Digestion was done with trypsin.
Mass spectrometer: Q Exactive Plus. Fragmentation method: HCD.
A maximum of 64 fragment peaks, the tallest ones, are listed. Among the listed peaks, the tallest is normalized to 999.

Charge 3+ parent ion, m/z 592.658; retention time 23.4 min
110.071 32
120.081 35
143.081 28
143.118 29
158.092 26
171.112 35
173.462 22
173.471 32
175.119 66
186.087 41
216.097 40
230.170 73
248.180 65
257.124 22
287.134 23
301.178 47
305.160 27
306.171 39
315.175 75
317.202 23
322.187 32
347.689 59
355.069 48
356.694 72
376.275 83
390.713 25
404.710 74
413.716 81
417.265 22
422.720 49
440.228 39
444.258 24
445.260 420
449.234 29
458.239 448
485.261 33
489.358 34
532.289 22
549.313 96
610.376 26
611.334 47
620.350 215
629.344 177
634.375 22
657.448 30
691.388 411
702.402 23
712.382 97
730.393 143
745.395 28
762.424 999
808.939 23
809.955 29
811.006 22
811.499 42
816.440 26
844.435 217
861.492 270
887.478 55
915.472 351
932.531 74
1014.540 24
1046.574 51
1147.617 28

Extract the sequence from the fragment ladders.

Given a precursor m/z of 592.658 and a charge of 3+, the neutral mass equals 1774.952 Da.

y series, C-terminal residue first, counted from water plus a proton (19.018):
y1 175.119: +156.101 = R
y2 322.187: +147.068 = F
y4 549.313: +227.126 = a mass that would fit A + R, or L/I + N, or Q + V
y5 620.350: +71.037 = A
y6 691.388: +71.038 = A
y7 762.424: +71.036 = A
y8 861.492: +99.068 = V
y9 932.531: +71.039 = A
y10 1046.574: +114.043 = N
y11 1147.617: +101.043 = T
From the last y ion to the intact peptide (MH+): 628.34 = an unread stretch

b ladder as read from the N-terminus, with a proton (1.007) as the base:
b1 317.202: +316.195 = S with the terminal +229.16
b2 445.260: +128.058 = Q
b4 629.344: +184.084 = a mass that would fit P + S
b5 730.393: +101.049 = T
b6 844.435: +114.042 = N
b7 915.472: +71.037 = A
b8 1014.540: +99.068 = V

What the steps support is (tmt)-SQ<gap 184.084>TNAVAAA<gap 227.126>FR; they leave the rest open.

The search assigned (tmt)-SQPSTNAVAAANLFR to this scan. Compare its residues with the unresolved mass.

PS accounts for the 184.084 gap (calc. 184.085).
NL accounts for the 227.126 gap (calc. 227.127).
Calculated mass 1774.953 Da; observed 1774.952 Da.

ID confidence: very strong
Assignments: 175.119 is y1 | 322.187 is y2 | 549.313 is y4 | 620.350 is y5 | 691.388 is y6 | 762.424 is y7 | 861.492 is y8 | 932.531 is y9 | 1046.574 is y10 | 1147.617 is y11 | 317.202 is b1 | 445.260 is b2 | 629.344 is b4 | 730.393 is b5 | 844.435 is b6 | 915.472 is b7 | 1014.540 is b8 | 158.092 is y1-NH3 | 305.160 is y2-NH3 | 532.289 is y4-NH3 | 745.395 is y7-NH3 | 611.334 is b4-H2O | 712.382 is b5-H2O | 417.265 is a2 | 702.402 is a5 | 816.440 is a6 | 887.478 is a7 | 143.081 is int(AA) | 143.118 is int(AV-CO) | 171.112 is int(AV) | 186.087 is int(NA) | 216.097 is int(TN) | 257.124 is int(AAN) | 287.134 is int(TNA) | 120.081 is imm(F) | 230.170 is cleaved tag